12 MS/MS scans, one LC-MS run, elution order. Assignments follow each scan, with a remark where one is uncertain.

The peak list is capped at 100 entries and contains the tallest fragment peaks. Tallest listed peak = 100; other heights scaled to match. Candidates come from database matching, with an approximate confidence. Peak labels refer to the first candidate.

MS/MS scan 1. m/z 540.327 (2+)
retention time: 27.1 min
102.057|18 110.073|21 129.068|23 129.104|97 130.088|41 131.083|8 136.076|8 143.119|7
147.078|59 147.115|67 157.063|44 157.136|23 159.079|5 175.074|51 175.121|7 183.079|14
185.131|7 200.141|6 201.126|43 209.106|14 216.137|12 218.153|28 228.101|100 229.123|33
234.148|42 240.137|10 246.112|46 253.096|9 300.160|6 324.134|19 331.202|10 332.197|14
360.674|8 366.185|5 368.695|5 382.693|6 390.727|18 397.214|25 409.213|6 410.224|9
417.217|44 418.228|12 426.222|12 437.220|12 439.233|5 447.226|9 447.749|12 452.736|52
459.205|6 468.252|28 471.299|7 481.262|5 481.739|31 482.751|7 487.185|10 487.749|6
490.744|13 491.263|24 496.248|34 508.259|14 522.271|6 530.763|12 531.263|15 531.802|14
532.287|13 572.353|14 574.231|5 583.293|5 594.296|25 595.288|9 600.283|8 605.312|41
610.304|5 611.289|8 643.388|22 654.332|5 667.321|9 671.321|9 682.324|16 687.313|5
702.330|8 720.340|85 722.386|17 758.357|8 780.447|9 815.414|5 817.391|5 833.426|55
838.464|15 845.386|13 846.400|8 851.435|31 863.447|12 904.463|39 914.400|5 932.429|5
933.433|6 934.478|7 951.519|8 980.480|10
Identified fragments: no ion series assigned
Call: unassigned

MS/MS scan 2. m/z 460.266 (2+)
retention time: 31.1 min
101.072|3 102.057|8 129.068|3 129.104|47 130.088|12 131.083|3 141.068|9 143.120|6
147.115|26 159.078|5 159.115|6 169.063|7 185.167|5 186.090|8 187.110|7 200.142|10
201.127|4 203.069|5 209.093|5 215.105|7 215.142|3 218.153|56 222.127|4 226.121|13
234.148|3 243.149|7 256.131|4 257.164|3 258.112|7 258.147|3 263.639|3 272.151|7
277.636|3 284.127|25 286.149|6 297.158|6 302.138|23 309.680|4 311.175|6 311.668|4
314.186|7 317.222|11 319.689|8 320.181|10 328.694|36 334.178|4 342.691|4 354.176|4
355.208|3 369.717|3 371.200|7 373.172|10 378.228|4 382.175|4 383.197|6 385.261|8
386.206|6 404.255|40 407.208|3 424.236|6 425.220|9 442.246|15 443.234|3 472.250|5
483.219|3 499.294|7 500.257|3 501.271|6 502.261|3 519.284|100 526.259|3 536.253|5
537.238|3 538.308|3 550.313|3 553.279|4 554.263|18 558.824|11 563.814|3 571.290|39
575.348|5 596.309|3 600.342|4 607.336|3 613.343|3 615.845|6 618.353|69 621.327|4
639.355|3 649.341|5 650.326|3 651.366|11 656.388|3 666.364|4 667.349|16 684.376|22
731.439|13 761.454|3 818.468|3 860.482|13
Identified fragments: E immonium (102.057), y1-H2O (129.104), y1-NH3 (130.088), a2 (131.083), b2-H2O (141.068), y1 (147.115), b2 (159.078), y4-NH3++ (215.142), y2 (234.148), y5 (575.348), y7 (761.454), y8 (818.468)
Call: TGSVEVISK [0.90]
Monoisotopic mass: 918.5022 Da

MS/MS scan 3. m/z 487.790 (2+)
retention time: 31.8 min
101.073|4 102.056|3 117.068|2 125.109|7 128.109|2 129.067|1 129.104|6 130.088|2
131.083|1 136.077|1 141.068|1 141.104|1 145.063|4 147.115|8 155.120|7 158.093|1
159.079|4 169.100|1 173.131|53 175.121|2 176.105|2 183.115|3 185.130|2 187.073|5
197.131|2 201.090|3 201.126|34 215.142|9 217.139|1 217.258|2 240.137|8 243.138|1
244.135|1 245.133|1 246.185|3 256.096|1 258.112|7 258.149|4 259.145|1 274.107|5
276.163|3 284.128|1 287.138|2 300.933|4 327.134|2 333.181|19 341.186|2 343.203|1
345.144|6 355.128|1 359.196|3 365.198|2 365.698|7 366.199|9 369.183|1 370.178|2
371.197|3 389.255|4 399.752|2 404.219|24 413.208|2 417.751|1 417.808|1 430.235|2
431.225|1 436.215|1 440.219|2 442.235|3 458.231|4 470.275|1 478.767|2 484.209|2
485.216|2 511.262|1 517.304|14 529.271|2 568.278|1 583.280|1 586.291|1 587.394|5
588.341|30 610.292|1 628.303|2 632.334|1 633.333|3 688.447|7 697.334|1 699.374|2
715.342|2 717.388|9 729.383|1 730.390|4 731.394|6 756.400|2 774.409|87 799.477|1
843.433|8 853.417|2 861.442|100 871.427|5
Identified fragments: Q immonium (101.073), a2 (131.083), b2-H2O (141.068), y1-NH3 (158.093), b2 (159.079), y1 (175.121), a3 (259.145), b3 (287.138), b4-H2O (370.178), y3 (389.255), y7-H2O++ (399.752), y5 (587.394), y6 (688.447), y7-NH3 (799.477)
Call: TGQTVVITR [0.90]
Monoisotopic mass: 973.5556 Da

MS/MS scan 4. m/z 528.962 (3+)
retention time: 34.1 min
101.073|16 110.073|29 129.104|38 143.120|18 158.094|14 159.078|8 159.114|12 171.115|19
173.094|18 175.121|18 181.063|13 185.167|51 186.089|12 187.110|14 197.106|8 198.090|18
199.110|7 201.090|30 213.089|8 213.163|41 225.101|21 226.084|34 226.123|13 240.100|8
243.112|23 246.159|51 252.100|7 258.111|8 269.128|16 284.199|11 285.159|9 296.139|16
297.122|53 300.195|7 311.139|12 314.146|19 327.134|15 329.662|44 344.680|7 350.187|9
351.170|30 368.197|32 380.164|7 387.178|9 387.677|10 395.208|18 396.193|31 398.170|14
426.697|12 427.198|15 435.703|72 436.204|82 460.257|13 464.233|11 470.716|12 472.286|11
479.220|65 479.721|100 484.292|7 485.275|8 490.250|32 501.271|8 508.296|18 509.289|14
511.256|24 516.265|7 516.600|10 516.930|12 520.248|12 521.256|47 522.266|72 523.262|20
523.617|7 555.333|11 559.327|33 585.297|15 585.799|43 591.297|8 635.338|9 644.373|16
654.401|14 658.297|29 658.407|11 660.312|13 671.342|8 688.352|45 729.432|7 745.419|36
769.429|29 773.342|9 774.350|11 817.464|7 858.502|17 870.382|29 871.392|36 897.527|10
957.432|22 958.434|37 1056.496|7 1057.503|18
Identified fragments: y1-NH3 (158.094), y1 (175.121), y6++ (344.680), b4 (484.292), y4 (490.250), b5 (555.333), y5 (591.297), b6 (654.401), y6 (688.352), b7 (769.429), b8 (897.527)
Call: VRIDAVDKPTPMSR [0.90]
Monoisotopic mass: 1583.8454 Da
Probably co-isolated: QNAVIVSPDHGGMTR, charge 3, m/z 527.94; its peaks: b2 (243.112), y4 (464.233), y5 (521.256), y7 (773.342), y9 (957.432), y10 (1056.496)

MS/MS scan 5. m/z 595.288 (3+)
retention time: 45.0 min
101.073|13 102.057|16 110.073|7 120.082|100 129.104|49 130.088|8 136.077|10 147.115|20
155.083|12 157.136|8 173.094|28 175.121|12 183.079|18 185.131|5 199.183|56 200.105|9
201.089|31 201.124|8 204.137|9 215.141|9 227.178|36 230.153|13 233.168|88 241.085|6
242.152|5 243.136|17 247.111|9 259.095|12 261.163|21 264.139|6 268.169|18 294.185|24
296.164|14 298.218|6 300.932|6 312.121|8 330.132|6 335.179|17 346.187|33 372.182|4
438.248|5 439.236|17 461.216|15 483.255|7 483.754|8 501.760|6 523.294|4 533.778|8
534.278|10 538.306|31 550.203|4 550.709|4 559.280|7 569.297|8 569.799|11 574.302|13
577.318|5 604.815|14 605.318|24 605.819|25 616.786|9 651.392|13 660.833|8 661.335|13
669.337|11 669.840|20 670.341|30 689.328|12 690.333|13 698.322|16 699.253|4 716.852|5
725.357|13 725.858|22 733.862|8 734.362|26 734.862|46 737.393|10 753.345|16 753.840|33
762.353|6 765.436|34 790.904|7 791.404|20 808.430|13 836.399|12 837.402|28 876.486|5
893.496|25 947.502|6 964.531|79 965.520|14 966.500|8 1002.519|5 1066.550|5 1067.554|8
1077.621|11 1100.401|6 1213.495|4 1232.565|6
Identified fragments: Q immonium (101.073), E immonium (102.057), H immonium (110.073), F immonium (120.082), y1-H2O (129.104), y1-NH3 (130.088), Y immonium (136.077), y1 (147.115), y3++ (204.137), a2 (233.168), b2 (261.163), y2 (294.185), y9++ (501.760), b4-H2O (534.278), y10++ (559.280), y11++ (616.786), y12++ (698.322), y6 (737.393), y13-H2O++ (753.345), y13-NH3++ (753.840), y13++ (762.353), y7-NH3 (791.404), y7 (808.430), y9 (1002.519), y11 (1232.565)
Call: FIQYDDGHASENIFK [0.99]
Monoisotopic mass: 1782.8213 Da
Probably co-isolated: ILAQNIVTYR, charge 2, m/z 595.86; its peaks: y1 (175.121), b2 (227.178), b3 (298.218), y3 (439.236), y4 (538.306), y5 (651.392), y6 (765.436), y7 (893.496), y8 (964.531), y9 (1077.621)

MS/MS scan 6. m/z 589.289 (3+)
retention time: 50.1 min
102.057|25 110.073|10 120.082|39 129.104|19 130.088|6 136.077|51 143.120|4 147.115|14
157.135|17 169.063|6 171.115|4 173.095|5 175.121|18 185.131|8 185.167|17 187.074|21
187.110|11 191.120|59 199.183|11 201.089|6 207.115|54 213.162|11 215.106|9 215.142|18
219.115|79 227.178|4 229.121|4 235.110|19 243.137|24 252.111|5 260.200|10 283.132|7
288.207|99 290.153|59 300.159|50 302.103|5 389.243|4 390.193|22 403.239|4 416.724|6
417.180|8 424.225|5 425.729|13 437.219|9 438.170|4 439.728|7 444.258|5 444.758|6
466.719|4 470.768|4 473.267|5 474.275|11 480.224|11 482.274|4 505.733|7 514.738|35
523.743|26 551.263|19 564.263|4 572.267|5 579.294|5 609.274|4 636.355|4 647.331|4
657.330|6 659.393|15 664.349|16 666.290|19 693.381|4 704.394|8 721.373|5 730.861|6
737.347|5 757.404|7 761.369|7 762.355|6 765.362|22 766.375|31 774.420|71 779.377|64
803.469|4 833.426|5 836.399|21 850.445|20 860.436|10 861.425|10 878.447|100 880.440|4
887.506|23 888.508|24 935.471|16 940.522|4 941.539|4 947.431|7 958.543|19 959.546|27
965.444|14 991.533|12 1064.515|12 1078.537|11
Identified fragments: E immonium (102.057), H immonium (110.073), F immonium (120.082), y1-H2O (129.104), y1-NH3 (130.088), Y immonium (136.077), y1 (147.115), a2 (207.115), b2 (235.110), y2 (260.200), y3 (389.243), b4-H2O (417.180), y8++ (470.768), y11-H2O++ (657.330), y6 (704.394), y12++ (730.861), y13++ (766.375), y7 (803.469), y8 (940.522)
Call: AYAEEFDHVSLDELK [0.99]
Monoisotopic mass: 1764.8206 Da

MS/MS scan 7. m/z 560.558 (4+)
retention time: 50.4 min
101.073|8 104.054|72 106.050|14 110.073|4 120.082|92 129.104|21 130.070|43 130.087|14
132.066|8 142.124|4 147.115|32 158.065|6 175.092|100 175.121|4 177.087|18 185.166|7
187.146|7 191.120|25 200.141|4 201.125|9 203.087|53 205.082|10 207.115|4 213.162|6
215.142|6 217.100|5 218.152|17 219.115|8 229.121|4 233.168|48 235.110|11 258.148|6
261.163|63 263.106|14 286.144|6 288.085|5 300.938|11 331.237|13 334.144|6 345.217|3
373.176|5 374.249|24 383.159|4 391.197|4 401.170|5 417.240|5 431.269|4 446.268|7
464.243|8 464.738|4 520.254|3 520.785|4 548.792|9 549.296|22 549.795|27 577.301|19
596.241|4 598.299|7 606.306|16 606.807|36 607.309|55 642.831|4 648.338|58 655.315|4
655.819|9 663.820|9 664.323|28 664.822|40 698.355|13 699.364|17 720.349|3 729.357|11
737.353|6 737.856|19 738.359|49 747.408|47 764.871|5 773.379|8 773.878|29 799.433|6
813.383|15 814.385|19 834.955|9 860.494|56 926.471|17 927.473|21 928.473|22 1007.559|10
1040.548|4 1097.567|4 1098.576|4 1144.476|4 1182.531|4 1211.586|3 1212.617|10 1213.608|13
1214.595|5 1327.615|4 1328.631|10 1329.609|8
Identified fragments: Q immonium (101.073), H immonium (110.073), y1-H2O (129.104), y2-NH3++ (130.070), y1-NH3 (130.087), y1 (147.115), a2 (187.146), b2 (215.142), y2-H2O (258.148), y10-H2O++ (598.299), y10++ (607.309), y11++ (642.831), b19+++ (698.355), y12++ (699.364), y6 (720.349), y14++ (799.433), y15++ (834.955), y10 (1213.608)
Call: LTDLQATVLAHDIKTDVEEK [0.90]
Monoisotopic mass: 2238.1743 Da
Probably co-isolated: IFLVASVSER, charge 2, m/z 560.83; its peaks: y1 (175.121), b2 (261.163), b3 (374.249), y3 (391.197), y5 (577.301), y6 (648.338), y7 (747.408), y8 (860.494), y9 (1007.559)

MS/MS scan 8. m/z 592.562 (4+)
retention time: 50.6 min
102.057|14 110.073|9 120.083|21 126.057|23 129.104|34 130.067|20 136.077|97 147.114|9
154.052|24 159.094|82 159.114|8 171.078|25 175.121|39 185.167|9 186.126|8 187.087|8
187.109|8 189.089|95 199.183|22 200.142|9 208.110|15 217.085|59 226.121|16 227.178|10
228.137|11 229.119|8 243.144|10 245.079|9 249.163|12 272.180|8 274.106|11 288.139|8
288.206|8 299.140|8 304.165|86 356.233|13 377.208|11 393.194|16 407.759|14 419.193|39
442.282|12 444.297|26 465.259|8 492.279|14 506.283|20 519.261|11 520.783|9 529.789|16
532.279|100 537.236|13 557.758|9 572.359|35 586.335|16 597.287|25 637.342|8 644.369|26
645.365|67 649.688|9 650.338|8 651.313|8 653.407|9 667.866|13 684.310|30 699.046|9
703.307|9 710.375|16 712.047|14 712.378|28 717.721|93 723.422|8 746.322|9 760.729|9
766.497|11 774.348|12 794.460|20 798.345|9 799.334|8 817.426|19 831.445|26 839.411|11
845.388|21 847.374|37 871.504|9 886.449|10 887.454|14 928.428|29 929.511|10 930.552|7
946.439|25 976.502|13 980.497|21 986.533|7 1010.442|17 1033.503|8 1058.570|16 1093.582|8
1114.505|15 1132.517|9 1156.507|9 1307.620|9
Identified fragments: E immonium (102.057), F immonium (120.083), Y immonium (136.077), y1 (175.121), a2 (189.089), b2 (217.085), b3 (274.106), y2 (288.206), y7++ (407.759), y4 (444.297), y8++ (465.259), y9-H2O++ (520.783), y9++ (529.789), y5 (572.359), y10++ (586.335), y16+++ (649.688), y11++ (667.866), y18+++ (717.721), y19+++ (760.729), b8-H2O (886.449), y8 (929.511), b9 (1033.503), y9 (1058.570)
Call: SEGFIRDVEYIEDNKQGVIR [0.99]
Monoisotopic mass: 2366.1866 Da
Probably co-isolated: VSDTHYAATWLLDER, charge 3, m/z 592.96; its peaks: b2 (187.109), y2 (304.165), y3 (419.193), y4 (532.279), y5 (645.365), b6 (703.307), b7 (774.348), y6 (831.445), b8 (845.388), b9 (946.439), b10 (1132.517)

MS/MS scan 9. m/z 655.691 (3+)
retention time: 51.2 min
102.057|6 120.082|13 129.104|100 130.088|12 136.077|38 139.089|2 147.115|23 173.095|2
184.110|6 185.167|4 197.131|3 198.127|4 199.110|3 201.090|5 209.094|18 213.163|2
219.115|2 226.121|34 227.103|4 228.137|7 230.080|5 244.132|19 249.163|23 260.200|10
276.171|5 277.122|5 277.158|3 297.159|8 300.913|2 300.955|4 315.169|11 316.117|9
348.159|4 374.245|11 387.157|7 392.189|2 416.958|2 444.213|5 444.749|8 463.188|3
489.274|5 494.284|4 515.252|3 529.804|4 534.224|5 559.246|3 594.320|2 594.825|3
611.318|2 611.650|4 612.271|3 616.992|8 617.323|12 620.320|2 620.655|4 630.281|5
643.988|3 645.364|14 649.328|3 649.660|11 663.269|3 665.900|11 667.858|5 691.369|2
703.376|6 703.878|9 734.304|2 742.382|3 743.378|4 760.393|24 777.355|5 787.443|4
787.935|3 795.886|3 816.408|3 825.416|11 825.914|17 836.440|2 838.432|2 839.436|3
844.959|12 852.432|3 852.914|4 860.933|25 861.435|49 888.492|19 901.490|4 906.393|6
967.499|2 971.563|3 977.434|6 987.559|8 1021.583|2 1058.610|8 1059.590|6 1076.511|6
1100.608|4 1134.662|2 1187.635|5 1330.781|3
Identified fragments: E immonium (102.057), y1-H2O (129.104), y1-NH3 (130.088), Y immonium (136.077), y1 (147.115), a2 (249.163), y2 (260.200), b2 (277.158), b3 (392.189), y11++ (665.900), y13++ (787.443), y14-NH3++ (836.440), y14++ (844.959), y8 (1021.583), y9 (1134.662), y11 (1330.781)
Call: YLDNEPVIIDRDYVLK [0.99]
Monoisotopic mass: 1964.0255 Da
Probably co-isolated: DKAEDAFEAVKDGVDNLK, charge 3, m/z 655.33; its peaks: b2 (244.132), b3 (315.169), y3 (374.245), b4 (444.213), y4 (489.274), b5 (559.246), b6 (630.281), y6 (645.364), y7 (760.393), b7 (777.355), y8 (888.492), b8 (906.393), b9 (977.434), y9 (987.559), b10 (1076.511), y11 (1187.635)

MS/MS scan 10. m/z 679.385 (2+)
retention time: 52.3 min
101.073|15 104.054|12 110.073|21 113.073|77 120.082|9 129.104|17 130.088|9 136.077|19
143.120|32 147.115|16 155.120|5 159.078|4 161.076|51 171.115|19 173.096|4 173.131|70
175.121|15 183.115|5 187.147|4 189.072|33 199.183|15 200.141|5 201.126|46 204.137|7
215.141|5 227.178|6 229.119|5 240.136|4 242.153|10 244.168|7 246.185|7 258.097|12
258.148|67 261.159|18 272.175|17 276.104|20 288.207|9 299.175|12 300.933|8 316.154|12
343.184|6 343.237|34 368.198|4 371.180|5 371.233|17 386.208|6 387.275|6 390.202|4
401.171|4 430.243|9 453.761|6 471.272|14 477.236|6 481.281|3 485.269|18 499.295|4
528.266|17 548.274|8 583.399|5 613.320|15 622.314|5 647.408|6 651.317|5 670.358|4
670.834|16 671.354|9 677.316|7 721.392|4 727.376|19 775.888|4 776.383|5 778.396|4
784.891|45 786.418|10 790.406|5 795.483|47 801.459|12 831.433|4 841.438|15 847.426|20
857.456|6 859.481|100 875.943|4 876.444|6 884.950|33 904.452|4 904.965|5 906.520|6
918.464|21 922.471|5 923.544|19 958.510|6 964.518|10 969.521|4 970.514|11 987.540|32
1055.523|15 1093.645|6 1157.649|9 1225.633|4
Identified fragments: Q immonium (101.073), M immonium (104.054), a2 (173.131), y1 (175.121), b2-H2O (183.115), b2 (201.126), b3-H2O (240.136), b3 (258.148), y2 (288.207), int GIQ (299.175), a4 (343.237), b4 (371.233), y3 (387.275), y7++ (430.243), b5-H2O (481.281), y8-H2O++ (485.269), b5 (499.295), y5-CH4SO (583.399), y7-CH4SO (795.483), y7 (859.481), y8-CH4SO (923.544), y8-H2O (969.521), y8-NH3 (970.514), y8 (987.540), y10-CH4SO (1093.645), y10 (1157.649)
Call: SLGIQPDM(ox)IVLR [0.99]
Monoisotopic mass: 1356.7435 Da

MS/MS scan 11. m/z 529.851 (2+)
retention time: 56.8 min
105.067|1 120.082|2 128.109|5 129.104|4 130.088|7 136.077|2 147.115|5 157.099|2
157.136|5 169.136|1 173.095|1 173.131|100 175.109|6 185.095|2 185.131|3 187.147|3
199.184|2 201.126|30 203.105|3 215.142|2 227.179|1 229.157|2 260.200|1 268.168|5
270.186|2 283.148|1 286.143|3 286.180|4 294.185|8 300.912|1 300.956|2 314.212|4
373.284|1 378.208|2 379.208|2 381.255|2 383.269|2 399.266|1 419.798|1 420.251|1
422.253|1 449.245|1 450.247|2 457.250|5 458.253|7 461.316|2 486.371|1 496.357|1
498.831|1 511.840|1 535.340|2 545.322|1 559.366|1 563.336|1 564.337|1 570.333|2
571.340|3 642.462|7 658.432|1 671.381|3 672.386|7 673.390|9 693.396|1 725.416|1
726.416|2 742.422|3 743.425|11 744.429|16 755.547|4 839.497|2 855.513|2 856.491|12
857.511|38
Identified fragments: y1-H2O (129.104), y1-NH3 (130.088), y1 (147.115), a2 (175.109), b2-H2O (185.095), b2 (203.105), y2 (260.200), b3-H2O (286.143), y3 (373.284), y8-H2O++ (419.798), y4 (486.371), y6 (642.462), y7 (755.547)
Call: TTTLGVLLLK [0.90]
Monoisotopic mass: 1057.6747 Da
Probably co-isolated: SILATLYFK, charge 2, m/z 528.32; its peaks: b2 (201.126), y2 (294.185), b3 (314.212), y3 (457.250), y4 (570.333), y5 (671.381), y6 (742.422), y7 (855.513)

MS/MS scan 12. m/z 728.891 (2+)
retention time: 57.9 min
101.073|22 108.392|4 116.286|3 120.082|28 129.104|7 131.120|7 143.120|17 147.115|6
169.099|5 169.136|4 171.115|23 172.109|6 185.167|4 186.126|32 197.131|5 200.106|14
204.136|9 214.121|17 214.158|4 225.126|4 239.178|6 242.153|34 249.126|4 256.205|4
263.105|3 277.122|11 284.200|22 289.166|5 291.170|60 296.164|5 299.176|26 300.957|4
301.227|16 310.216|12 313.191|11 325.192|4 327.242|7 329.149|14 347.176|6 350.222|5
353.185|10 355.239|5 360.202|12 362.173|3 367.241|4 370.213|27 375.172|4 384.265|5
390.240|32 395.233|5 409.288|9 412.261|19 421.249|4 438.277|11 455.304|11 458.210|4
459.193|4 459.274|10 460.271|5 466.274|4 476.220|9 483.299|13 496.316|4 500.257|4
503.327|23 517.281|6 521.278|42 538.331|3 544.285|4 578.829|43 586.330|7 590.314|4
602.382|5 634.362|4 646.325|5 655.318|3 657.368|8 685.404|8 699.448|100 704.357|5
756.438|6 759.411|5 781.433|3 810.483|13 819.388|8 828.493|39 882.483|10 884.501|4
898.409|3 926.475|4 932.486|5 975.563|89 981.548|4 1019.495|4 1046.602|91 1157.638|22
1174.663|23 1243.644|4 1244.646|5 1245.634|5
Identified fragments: F immonium (120.082), y1-H2O (129.104), y1 (147.115), a2 (186.126), b2 (214.121), b3 (329.149), b4-H2O (458.210), b4-NH3 (459.193), b4 (476.220), y4 (521.278), y5 (634.362), y6 (781.433), y7 (882.483), y8 (981.548), y10 (1243.644), y10 isotope (1244.646)
Call: NVDFVTFIPNYK [0.90]
Monoisotopic mass: 1455.7398 Da
Probably co-isolated: LGIQAFEPVLVSGK, charge 2, m/z 729.43; its peaks: b2 (171.115), y2 (204.136), b3 (284.200), y3 (291.170), y4 (390.240), b4 (412.261), b5 (483.299), y5 (503.327), y7 (699.448), b7 (759.411), y8 (828.493), y9 (975.563), y10 (1046.602), y11 (1174.663)

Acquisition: Experimental condition: material: bacterial cells; medium: meat simulation medium; time: exponential growth phase. The enzyme used for digestion was trypsin. Fragmentation: HCD; instrument: Q Exactive HF-X.